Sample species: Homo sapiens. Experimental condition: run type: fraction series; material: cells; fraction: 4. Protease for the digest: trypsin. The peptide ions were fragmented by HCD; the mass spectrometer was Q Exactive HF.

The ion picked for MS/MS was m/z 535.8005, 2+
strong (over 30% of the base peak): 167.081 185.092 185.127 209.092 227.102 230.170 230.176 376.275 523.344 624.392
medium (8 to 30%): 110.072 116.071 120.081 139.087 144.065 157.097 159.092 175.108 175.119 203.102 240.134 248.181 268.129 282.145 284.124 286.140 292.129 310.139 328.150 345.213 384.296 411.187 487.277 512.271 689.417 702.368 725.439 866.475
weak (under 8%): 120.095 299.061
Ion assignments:
- y1, 376.275
- y2, 523.344
- intact tag, 230.170
- y3, 624.392
- b2-H2O, 227.102
- y4, 725.439
- b3-H2O, 328.150
- immonium F, 120.081
- b1, 144.065
- a1, 116.071
Best candidate: [+42.0106]-TTTTTFK[+229.1629] - 99%
Mods: acetylation on the N-terminus and a TMT 6/10/11-plex tag on K7
Chemical formula: C45[13C]4H80N9[15N]O16
Calculated mass: 1069.5858 Da
Mass error: +0.6 ppm
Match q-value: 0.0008